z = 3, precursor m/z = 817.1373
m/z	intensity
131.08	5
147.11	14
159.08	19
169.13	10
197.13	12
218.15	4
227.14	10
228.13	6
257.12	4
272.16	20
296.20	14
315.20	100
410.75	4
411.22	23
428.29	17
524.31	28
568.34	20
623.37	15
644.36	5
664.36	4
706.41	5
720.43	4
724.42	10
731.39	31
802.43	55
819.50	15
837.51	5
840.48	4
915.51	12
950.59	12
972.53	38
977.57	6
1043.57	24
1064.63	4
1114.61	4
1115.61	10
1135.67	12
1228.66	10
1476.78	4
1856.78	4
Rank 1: SALPVVDLVTLLNAAGIASTDIPAK - firm
Theoretical neutral mass: 2448.3839 Da | Matched intensity: 79% | Bond coverage: 14 of 24 | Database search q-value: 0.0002 | Source protein: Pyruvate-binding protein (THSYN_30795, A0A2K8UI93) | Location: 378-402 | Residues whose order the peaks leave open: S1-A2, P4-L12, T20-D21
Assignments: a2 (131.08); y1 (147.11); b2 (159.08); int(PV-CO) (169.13); int(PV) (197.13); y2 (218.15); int(LN) (228.13); int(NAA) (257.12); b3 (272.16); int(PVV) (296.20); y3 (315.20); int(PVVD) (411.22); y4 (428.29); int(PVVDL) (524.31); int(PVVDLV) (623.37); y6 (644.36); b7-H2O (664.36); y7 (731.39); y8 (802.43); y9 (915.51); y10 (972.53); b10-H2O (977.57); y11 (1043.57); y12 (1114.61); y13 (1228.66)

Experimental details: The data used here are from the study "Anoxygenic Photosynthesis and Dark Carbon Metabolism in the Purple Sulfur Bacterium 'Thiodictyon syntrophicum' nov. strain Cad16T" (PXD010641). The sample originates from Candidatus Thiodictyon syntrophicum str. Cad16. Recorded for this sample: strain: Cad16T; genome: GCA_002813775.1; material: cells from in situ dialysis bag culture; medium: autotrophic Pfennig's medium II; setting: Lake Cadagno chemocline, in situ. Cleaved with trypsin. Spectra were recorded on Q Exactive using HCD fragmentation.